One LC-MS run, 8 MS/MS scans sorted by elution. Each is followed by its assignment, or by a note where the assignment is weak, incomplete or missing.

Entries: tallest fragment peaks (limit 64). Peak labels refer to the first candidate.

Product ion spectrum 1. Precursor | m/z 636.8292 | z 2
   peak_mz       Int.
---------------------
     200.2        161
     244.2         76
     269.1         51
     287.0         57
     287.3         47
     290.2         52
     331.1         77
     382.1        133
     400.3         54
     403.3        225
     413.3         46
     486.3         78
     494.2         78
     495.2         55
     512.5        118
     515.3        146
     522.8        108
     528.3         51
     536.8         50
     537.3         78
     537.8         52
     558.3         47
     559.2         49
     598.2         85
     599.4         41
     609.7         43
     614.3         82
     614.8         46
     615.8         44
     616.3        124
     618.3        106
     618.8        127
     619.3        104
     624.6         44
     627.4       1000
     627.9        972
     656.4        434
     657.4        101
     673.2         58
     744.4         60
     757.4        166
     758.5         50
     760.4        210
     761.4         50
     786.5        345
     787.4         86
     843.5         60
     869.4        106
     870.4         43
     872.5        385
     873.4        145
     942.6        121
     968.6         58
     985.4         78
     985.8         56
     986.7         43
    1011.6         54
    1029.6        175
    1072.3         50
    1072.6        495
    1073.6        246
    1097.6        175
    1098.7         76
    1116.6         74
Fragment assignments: 290.2 -> y2, 403.3 -> y3, 559.2 -> y5, 656.4 -> y6, 757.4 -> y7, 872.5 -> y8, 1072.6 -> y10, 536.8 -> y10++, 200.2 -> b2, 287.3 -> b3, 400.3 -> b4, 515.3 -> b5, 616.3 -> b6, 869.4 -> b9, 1097.6 -> b11, 968.6 -> y9-NH3, 269.1 -> b3-H2O, 382.1 -> b4-H2O, 598.2 -> b6-H2O, 627.4 -> prec-H2O++, 657.4 -> y6 isotope, 758.5 -> y7 isotope, 870.4 -> b9 isotope, 873.4 -> y8 isotope, 1073.6 -> y10 isotope, 1098.7 -> b11 isotope
Best candidate: AQSIDTPGVIDR picked at isotope +1 (secure)
Calculated mass: 1270.6517 Da

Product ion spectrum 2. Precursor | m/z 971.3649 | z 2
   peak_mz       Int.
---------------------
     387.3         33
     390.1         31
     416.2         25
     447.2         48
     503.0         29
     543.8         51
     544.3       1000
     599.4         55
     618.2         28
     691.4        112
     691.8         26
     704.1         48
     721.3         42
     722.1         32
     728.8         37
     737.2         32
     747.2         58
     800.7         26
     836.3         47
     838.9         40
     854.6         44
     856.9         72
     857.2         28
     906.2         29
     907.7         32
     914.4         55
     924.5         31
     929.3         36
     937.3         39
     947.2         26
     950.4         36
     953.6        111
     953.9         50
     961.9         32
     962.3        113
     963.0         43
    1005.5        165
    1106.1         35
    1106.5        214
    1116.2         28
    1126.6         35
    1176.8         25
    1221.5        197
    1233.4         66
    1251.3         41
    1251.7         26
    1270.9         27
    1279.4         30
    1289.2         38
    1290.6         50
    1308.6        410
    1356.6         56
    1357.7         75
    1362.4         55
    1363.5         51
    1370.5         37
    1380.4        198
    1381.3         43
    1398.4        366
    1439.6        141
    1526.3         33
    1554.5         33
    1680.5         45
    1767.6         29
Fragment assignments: 390.1 -> y3, 447.2 -> y4, 544.3 -> y5, 691.4 -> y6, 1005.5 -> y9, 1106.5 -> y10, 1221.5 -> y11, 1308.6 -> y12, 1439.6 -> y13, 856.9 -> y16++, 914.4 -> y17++, 416.2 -> b4, 721.3 -> b7, 836.3 -> b8, 937.3 -> b9, 1251.3 -> b12, 1398.4 -> b13, 1680.5 -> b16, 1767.6 -> b17, 1290.6 -> y12-H2O, 1233.4 -> b12-H2O, 1380.4 -> b13-H2O, 1370.5 -> a13, 962.3 -> prec-H2O++, 1381.3 -> b13-H2O isotope
Best candidate: NDEGSMSDTN[-17.0265]GC[+57.0215]FPGQSR (favoured)

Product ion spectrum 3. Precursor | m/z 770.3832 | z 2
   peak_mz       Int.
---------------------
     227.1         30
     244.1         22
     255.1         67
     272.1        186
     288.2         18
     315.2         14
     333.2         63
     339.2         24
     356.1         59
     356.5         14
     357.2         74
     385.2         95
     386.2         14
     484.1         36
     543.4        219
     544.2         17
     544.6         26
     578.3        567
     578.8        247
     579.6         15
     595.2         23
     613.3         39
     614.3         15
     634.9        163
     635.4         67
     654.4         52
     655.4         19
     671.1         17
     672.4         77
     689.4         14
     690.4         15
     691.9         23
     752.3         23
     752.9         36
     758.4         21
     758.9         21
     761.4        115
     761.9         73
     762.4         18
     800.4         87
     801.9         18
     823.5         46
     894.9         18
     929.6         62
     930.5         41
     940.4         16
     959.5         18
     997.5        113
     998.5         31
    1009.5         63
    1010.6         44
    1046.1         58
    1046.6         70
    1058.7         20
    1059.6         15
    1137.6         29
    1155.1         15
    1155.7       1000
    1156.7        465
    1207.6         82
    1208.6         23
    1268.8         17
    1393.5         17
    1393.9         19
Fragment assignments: 333.2 -> y2, 543.4 -> y4, 672.4 -> y5, 800.4 -> y6, 929.6 -> y7, 1155.7 -> y9, 578.3 -> y9++, 634.9 -> y10++, 272.1 -> b2, 385.2 -> b3, 997.5 -> b8, 1207.6 -> b10, 315.2 -> y2-H2O, 654.4 -> y5-H2O, 1137.6 -> y9-H2O, 255.1 -> b2-NH3, 244.1 -> a2, 357.2 -> a3, 761.4 -> prec-H2O++, 386.2 -> b3 isotope, 544.2 -> y4 isotope, 930.5 -> y7 isotope, 998.5 -> b8 isotope, 1156.7 -> y9 isotope, 1208.6 -> b10 isotope
Best candidate: [+27.9949]-NEIPEEKEPLWK (favoured)

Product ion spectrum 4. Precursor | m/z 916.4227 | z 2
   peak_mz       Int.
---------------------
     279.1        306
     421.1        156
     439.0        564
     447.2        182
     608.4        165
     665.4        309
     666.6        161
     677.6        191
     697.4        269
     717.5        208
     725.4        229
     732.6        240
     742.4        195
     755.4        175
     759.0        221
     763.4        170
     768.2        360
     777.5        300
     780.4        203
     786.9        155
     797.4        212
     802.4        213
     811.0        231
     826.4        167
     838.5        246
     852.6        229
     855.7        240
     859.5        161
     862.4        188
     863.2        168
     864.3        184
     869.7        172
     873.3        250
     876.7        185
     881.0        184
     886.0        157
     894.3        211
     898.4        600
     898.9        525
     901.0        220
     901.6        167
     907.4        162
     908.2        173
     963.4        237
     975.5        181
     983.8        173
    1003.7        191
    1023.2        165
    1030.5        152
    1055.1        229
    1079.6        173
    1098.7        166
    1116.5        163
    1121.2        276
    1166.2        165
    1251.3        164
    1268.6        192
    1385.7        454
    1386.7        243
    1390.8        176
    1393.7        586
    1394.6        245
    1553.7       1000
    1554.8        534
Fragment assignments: 279.1 -> y2, 439.0 -> y3, 665.4 -> y5, 802.4 -> y6, 901.6 -> y7, 1116.5 -> y9, 1385.7 -> y12, 447.2 -> b4, 1030.5 -> b10, 1393.7 -> b13, 697.4 -> b13++, 1553.7 -> b14, 777.5 -> b14++, 421.1 -> y3-H2O, 907.4 -> prec-H2O++, 666.6 -> y5 isotope, 1386.7 -> y12 isotope, 1394.6 -> b13 isotope, 1554.8 -> b14 isotope
Best candidate: TGQC[+57.0215]PATNTVHLLC[+57.0215]PY (probable)
Calculated mass: 1830.8393 Da; Termini: one end was not made by the enzyme

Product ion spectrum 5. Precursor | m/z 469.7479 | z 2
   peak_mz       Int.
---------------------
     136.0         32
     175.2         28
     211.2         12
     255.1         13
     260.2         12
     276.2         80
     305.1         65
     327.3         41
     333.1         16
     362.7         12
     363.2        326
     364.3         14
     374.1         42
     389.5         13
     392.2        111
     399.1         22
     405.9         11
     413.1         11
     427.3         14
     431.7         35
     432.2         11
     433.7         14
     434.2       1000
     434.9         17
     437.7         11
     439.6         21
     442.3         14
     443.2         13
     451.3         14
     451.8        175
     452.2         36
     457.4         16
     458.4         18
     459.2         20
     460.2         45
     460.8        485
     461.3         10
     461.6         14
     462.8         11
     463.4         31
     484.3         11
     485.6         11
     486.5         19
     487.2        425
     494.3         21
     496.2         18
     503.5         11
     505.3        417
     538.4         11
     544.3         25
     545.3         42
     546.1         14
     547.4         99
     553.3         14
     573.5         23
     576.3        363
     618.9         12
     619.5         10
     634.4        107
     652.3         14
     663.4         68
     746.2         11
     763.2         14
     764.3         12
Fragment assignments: 175.2 -> y1, 276.2 -> y2, 363.2 -> y3, 434.2 -> y4, 547.4 -> y5, 634.4 -> y6, 399.1 -> y7++, 305.1 -> b2, 392.2 -> b3, 505.3 -> b4, 576.3 -> b5, 663.4 -> b6, 374.1 -> b3-H2O, 487.2 -> b4-H2O, 460.8 -> prec-H2O++, 136.0 -> Imm-Y
Best candidate: [+27.9949]-LYSIASTR (probable)
Calculated mass: 937.4869 Da

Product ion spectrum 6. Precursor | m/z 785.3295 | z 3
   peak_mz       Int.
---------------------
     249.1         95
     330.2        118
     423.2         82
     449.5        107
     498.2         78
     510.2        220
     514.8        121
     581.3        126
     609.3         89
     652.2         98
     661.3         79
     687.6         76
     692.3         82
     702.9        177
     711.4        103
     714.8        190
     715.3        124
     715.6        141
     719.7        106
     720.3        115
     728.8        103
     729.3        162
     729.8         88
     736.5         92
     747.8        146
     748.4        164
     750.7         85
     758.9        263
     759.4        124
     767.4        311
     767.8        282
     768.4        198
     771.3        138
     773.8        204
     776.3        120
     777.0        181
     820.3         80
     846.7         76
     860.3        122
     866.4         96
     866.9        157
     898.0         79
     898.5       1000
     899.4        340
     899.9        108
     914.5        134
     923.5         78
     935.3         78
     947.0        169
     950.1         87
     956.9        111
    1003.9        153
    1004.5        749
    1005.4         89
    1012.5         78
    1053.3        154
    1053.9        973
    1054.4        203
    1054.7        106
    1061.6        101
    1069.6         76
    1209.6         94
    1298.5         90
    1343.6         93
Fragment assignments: 423.2 -> y3, 510.2 -> y4, 581.3 -> y5, 652.2 -> y6, 767.4 -> y7, 898.5 -> y8, 1298.5 -> y12, 747.8 -> y14++, 935.3 -> y17++, 1003.9 -> y18++, 1053.9 -> y19++, 249.1 -> b2, 860.3 -> b7, 1343.6 -> b12, 728.8 -> b13++, 330.2 -> b3-H2O, 899.4 -> y8 isotope
Best candidate: FTVDC[+57.0215]SQPVDDGIMDAASFEK with a sodium ion in place of a proton (+21.982 Da) (unlocalised) (probable)

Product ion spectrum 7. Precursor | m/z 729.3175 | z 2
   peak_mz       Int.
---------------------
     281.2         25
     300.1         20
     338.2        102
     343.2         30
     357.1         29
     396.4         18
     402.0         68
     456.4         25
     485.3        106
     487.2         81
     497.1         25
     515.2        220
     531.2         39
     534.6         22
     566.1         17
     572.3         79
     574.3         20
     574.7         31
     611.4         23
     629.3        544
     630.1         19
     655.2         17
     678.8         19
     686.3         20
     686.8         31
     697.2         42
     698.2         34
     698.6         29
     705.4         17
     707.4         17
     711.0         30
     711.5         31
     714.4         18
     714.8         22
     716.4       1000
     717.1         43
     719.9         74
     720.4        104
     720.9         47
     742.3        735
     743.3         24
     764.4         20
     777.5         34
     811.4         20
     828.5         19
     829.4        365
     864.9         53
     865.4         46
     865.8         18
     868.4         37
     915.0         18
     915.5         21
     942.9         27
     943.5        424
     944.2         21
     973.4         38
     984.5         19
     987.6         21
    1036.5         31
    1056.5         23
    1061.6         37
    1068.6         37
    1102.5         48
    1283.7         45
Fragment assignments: 338.2 -> y2, 485.3 -> y3, 572.3 -> y4, 629.3 -> y5, 716.4 -> y6, 829.4 -> y7, 943.5 -> y8, 1056.5 -> y9, 402.0 -> b3, 515.2 -> b4, 742.3 -> b6, 973.4 -> b9, 1283.7 -> b11, 497.1 -> b4-H2O, 868.4 -> b8-H2O, 1102.5 -> b10-H2O, 487.2 -> a4, 720.4 -> prec-H2O++, 743.3 -> b6 isotope
Best candidate: C[+39.9949]EEINISGSFYR (favoured)

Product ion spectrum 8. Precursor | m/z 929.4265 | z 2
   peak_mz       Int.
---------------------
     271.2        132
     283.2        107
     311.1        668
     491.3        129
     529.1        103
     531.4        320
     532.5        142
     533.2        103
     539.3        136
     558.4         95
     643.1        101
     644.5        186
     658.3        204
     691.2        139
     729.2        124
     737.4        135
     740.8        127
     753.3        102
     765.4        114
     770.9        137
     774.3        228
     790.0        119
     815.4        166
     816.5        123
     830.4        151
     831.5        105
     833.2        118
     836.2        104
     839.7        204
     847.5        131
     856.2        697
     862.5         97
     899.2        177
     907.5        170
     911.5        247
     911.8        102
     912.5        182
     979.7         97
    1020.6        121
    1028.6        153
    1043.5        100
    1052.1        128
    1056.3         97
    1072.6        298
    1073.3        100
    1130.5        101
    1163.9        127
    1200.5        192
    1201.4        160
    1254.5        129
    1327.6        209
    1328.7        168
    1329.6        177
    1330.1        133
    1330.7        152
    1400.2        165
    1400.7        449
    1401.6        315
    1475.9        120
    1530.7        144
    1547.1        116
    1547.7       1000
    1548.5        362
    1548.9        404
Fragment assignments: 311.1 -> y2, 529.1 -> y4, 658.3 -> y5, 729.2 -> y6, 1028.6 -> y9, 1327.6 -> y12, 271.2 -> b2, 531.4 -> b4, 644.5 -> b5, 830.4 -> b7, 1072.6 -> b9, 1200.5 -> b11, 1329.6 -> b12, 1400.7 -> b13, 1547.7 -> b14, 1530.7 -> b14-NH3, 532.5 -> b4 isotope, 1201.4 -> b11 isotope, 1328.7 -> y12 isotope, 1401.6 -> b13 isotope
Best candidate: [+27.9949]-ELLFLDANQGAEAFYE (probable)
Calculated mass: 1856.8469 Da

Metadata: Source species: Prymnesium parvum. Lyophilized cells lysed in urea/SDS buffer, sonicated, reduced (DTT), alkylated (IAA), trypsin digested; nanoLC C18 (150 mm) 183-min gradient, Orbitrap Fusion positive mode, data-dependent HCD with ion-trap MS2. The sample: strain: 12B1; material: lyophilized cell pellet; extract: tryptic peptides (urea/SDS lysate). Proteolysis was carried out with trypsin. Spectra were recorded on Orbitrap Fusion using CID fragmentation. Fragments were measured at unit resolution, so match them within 0.5 m/z.